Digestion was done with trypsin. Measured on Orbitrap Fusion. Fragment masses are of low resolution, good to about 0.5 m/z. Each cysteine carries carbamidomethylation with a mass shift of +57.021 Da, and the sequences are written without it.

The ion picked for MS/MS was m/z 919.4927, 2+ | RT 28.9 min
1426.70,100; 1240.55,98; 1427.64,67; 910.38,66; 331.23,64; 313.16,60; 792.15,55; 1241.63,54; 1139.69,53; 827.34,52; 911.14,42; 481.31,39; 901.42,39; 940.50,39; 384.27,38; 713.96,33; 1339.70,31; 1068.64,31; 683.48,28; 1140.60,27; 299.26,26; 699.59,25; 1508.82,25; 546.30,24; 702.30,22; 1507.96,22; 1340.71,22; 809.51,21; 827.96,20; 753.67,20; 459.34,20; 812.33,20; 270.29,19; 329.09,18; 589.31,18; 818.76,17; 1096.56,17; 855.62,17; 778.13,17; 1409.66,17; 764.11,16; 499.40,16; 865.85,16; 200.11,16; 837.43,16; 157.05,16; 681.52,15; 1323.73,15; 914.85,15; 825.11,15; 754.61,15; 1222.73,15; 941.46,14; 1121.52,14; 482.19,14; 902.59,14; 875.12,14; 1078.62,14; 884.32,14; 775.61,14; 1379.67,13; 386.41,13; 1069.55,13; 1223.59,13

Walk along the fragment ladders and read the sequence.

The neutral mass is 1836.971 Da for the 2+ precursor at m/z 919.4927.

y ions in order from the C-terminus, measured from water plus a proton (19.018):
y ion 331.23: +312.21 = a gap consistent with R + R
y ion 459.34: +128.11 = K/Q
y ion 546.30: +86.96 = S
y ion 683.48: +137.18 = H
y ion 812.33: +128.85 = E
y ion 940.50: +128.17 = K/Q
y ion 1068.64: +128.14 = K/Q
y ion 1139.69: +71.05 = A
y ion 1240.55: +100.86 = T
y ion 1339.70: +99.15 = V
y ion 1426.70: +87.00 = S
Final y -> MH+: 411.28 = a gap, not read here

Beginning at a proton (1.007), read the b ions from the N-terminus:
b ion 313.16: +312.15 = a gap consistent with R + R
b ion 499.40: +186.24 = a gap (could be W, or A + D, or E + G, or S + V, in either order)
b ion 1379.67: +880.27 = a gap, not read here

b 313.16 plus y 1426.70 differs from the neutral mass plus two protons by 99.13 = V

Together the steps give [gap 312.15]VSVTA(K/Q)(K/Q)EHS(K/Q)[gap 312.21], with each open stretch written as its mass.

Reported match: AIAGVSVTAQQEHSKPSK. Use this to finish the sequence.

312.15 = AIAG (calculated 312.180)
312.21 = PSK (calculated 312.180)
The peptide's calculated mass is 1836.969 Da.

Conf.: very strong
Explained peaks: 313.16 is b4, 331.23 is y3, 384.27 is a5, 459.34 is y4, 481.31 is b6-H2O, 482.19 is b6-H2O isotope, 499.40 is b6, 546.30 is y5, 681.52 is b8-H2O or b14-H2O^2+, 683.48 is y6, 713.96 is y13^2+, 792.15 is y15^2+, 812.33 is y7, 827.34 is y16^2+, 875.12 is y17-H2O^2+, 910.38 is precursor-H2O^2+, 940.50 is y8, 941.46 is y8 isotope, 1068.64 is y9, 1069.55 is y9 isotope, 1139.69 is y10, 1140.60 is y10 isotope, 1222.73 is y11-H2O, 1240.55 is y11, 1241.63 is y11 isotope, 1339.70 is y12, 1340.71 is y12 isotope, 1379.67 is b14, 1426.70 is y13, 1427.64 is y13 isotope, 1508.82 is y14-NH3